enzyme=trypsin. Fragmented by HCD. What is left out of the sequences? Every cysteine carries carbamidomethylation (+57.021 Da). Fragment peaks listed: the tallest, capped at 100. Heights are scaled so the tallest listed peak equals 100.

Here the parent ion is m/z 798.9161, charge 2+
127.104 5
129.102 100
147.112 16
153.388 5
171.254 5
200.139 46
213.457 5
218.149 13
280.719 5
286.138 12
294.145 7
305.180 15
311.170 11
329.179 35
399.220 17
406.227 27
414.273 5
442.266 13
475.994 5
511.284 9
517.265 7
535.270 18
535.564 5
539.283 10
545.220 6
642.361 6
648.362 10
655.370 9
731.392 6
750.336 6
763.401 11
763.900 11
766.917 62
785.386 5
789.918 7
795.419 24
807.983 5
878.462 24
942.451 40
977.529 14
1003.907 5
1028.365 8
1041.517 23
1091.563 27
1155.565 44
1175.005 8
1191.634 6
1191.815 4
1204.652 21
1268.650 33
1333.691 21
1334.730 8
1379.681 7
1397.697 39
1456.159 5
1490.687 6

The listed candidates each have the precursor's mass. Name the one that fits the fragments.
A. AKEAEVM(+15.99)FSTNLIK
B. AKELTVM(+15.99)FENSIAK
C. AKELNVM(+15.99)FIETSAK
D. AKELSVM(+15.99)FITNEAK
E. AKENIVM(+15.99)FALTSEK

AKELNVM(+15.99)FIETSAK, choice C. Matching b and y ions: 6 for A, 10 for B, 18 for C, 10 for D and 11 for E.

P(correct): 99%
Ion assignments: 129.102 y1-H2O, 147.112 y1, 200.139 b2, 218.149 y2, 305.180 y3, 311.170 b3-H2O, 329.179 b3, 406.227 y4, 442.266 b4, 517.265 y5-H2O, 535.270 y5, 539.283 b5-NH3, 648.362 y6, 655.370 b6, 731.392 y13-CH4SO 2+, 763.401 y13 2+, 763.900 y13 2+ isotope, 766.917 precursor-CH4SO 2+, 785.386 b7-NH3, 789.918 precursor-H2O 2+, 795.419 y7, 878.462 y8-CH4SO, 942.451 y8, 977.529 y9-CH4SO, 1041.517 y9, 1091.563 y10-CH4SO, 1155.565 y10, 1204.652 y11-CH4SO, 1268.650 y11, 1333.691 y12-CH4SO, 1379.681 b12, 1397.697 y12